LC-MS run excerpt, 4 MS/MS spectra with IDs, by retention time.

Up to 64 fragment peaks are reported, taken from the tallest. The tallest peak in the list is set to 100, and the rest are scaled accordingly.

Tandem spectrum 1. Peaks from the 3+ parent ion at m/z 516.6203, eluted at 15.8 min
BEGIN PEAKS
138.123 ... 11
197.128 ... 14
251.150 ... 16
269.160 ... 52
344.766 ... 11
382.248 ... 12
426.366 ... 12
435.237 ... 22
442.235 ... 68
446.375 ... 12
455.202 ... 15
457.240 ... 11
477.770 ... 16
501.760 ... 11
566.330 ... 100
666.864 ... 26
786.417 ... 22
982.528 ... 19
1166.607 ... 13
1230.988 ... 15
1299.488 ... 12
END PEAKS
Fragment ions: y(5) (566.330), b(8)²⁺ (442.235), y(2) (269.160), y(12)²⁺ (666.864), PSLH internal (435.237), b(7) (786.417), b(9) (982.528), y(2)-H2O (251.150), PV internal (197.128), b(11) (1166.607), y(3) (382.248)
Potential peptides:
1. SKDVREAPVPSLHL 0.90
Error: -4.9 ppm
Bond coverage: 6 of 13
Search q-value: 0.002
Residues whose order the peaks leave open: S1-K2, D3-A7, P10-S11, H13-L14

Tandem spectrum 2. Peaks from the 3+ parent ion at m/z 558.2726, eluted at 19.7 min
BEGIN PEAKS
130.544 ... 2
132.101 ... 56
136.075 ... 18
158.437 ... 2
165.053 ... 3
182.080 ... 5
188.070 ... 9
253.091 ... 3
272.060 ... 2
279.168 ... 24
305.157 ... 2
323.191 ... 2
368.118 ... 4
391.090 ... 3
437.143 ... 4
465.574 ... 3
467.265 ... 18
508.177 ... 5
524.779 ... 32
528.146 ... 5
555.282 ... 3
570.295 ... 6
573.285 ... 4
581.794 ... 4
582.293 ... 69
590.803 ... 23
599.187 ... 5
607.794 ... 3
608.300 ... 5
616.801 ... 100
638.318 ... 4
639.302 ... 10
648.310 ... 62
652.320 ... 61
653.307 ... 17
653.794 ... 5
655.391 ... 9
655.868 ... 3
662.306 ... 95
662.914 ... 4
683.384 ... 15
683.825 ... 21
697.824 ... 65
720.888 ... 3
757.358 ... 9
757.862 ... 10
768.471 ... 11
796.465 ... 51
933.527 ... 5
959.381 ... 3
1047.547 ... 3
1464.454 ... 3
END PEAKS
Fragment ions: b(11)²⁺ (662.306), b(10)²⁺ (582.293), b(12)²⁺ (697.824), y(1) (132.101), b(7) (796.465), b(9)²⁺ (524.779), y(2) (279.168), b(8)²⁺ (467.265), b(11)-H2O²⁺ (653.307), b(6) (683.384), a(7) (768.471), a(6) (655.391), b(5) (570.295), b(8) (933.527), b(11)-NH3²⁺ (653.794), HDDC[Carbamidomethyl] internal (528.146), HDD internal (368.118), b(10)-H2O²⁺ (573.285), DDC[Carbamidomethyl] internal (391.090), HD internal (253.091)
Potential peptides:
1. ERVANILHDDC[Carbamidomethyl]AFL 0.99
Error: -4.7 ppm
Bond coverage: 9 of 13
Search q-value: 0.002
Residues whose order the peaks leave open: E1-N5

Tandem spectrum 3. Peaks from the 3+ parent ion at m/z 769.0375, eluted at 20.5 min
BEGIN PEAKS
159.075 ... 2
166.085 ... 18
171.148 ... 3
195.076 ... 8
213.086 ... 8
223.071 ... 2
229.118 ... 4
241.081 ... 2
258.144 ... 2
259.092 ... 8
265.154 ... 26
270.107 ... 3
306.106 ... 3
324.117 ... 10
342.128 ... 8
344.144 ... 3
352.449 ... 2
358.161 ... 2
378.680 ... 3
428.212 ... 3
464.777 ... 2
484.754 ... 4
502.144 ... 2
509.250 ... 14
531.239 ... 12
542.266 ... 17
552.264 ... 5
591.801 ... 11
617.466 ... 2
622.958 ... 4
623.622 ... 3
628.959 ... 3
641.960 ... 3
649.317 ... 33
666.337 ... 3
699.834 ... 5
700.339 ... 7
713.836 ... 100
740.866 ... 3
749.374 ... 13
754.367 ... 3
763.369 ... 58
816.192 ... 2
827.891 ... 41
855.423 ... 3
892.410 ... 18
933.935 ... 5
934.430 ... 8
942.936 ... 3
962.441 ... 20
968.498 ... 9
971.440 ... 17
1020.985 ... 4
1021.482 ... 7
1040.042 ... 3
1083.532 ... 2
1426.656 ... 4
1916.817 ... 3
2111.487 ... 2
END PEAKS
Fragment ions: b(12)²⁺ (713.836), b(13)²⁺ (763.369), b(14)²⁺ (827.891), b(11)²⁺ (649.317), y(2) (265.154), b(17)-H2O²⁺ (962.441), y(1) (166.085), b(15)²⁺ (892.410), b(17)²⁺ (971.440), b(9)²⁺ (542.266), b(4) (531.239), b(10)²⁺ (591.801), b(8) (968.498), b(16)-NH3²⁺ (934.430), EE internal (259.092), b(18)²⁺ M+1 (1021.482), b(16)-H2O²⁺ (933.935), b(18)²⁺ (1020.985), ID internal (229.118), b(8)²⁺ (484.754), b(12) (1426.656), VDE internal (344.144), b(7) (855.423), b(6)²⁺ (378.680), b(13)-H2O²⁺ (754.367), b(7)²⁺ (428.212), b(16)²⁺ (942.936), b(9) (1083.532), TGV internal (258.144), TG internal (159.075), EE-H2O internal (241.081), EVE internal (358.161)
Potential peptides:
1. HQQHPQVIDVDEVEETGVVF 0.99
Error: -5.0 ppm
Bond coverage: 15 of 19
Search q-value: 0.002
Residues whose order the peaks leave open: H1-H4, P5-Q6

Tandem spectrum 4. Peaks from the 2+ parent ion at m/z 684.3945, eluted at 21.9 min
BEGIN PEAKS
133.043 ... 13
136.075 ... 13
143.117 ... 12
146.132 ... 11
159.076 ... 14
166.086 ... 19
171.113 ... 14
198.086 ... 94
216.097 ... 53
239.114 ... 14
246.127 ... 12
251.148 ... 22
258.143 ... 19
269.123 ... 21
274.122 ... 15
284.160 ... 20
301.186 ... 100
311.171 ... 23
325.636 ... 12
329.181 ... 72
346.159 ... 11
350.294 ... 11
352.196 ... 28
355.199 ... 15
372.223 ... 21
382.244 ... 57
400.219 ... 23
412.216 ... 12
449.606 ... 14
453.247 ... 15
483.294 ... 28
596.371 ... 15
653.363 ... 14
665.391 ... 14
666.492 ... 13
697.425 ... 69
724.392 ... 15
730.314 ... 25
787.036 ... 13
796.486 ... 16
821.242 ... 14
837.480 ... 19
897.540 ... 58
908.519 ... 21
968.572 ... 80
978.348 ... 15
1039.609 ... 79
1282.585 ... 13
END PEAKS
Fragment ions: a(4) (301.186), b(3)-H2O (198.086), y(9) (968.572), y(10) (1039.609), b(4) (329.181), y(6) (697.425), y(8) (897.540), y(3) (382.244), b(3) (216.097), ITH internal (352.196), y(4) (483.294), b(5) (400.219), b(4)-H2O (311.171), HL internal (251.148), a(5) (372.223), SGL internal (258.143), y(7) (796.486), y(5) (596.371), b(6)-H2O (453.247), b(8)-H2O (653.363), b(2) (159.076), TH internal (239.114), GL internal (171.113), GL-CO internal (143.117)
Potential peptides:
1. ASGLAATVTITHLL 0.99
Error: -5.5 ppm
Bond coverage: 10 of 13
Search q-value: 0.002
Residues whose order the peaks leave open: A1-S2, H12-L14

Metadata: Proteolysis: chymotrypsin. MS2 spectra: HCD, acquired on Q Exactive.